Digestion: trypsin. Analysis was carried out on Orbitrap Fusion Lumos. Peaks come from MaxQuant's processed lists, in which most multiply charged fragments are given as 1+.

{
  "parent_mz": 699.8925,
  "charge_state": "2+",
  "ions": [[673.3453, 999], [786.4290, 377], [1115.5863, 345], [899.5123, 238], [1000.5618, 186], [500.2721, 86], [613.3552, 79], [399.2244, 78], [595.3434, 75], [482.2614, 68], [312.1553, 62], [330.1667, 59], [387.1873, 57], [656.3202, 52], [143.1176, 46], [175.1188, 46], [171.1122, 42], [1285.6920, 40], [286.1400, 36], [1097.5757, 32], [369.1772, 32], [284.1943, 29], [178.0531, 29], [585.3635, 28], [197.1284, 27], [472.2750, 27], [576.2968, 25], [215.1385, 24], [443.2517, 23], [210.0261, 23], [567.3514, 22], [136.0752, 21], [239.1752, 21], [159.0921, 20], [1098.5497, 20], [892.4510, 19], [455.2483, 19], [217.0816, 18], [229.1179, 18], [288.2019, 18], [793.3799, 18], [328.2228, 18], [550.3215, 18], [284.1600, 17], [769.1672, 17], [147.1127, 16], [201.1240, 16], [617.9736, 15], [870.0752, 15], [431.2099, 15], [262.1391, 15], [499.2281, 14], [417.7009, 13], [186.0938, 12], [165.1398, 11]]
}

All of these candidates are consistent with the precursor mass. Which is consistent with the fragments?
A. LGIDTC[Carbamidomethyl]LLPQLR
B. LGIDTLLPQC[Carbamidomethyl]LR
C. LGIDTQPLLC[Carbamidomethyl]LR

Select B (LGIDTLLPQC[Carbamidomethyl]LR). How many b and y ions match? 10 for A, 14 for B and 10 for C.

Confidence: confident
Peak labels: y1 175.12, y2 288.20, y4 576.30, y5 673.35, y6 786.43, y7 899.51, y8 1000.56, y9 1115.59, y11 1285.69, b2 171.11, b3 284.19, b4 399.22, b5 500.27, b6 613.36, y3-NH3 431.21, y5-NH3 656.32, y9-H2O 1097.58, b5-H2O 482.26, b6-H2O 595.34, a2 143.12, a5 472.28, a6 585.36, TL-H2O internal 197.13, ID-CO internal 201.12, TL internal 215.14, DT internal 217.08, ID internal 229.12, GID internal 286.14, IDT-H2O internal 312.16, TLL internal 328.22, IDT internal 330.17, GIDT internal 387.19, IDTL internal 443.25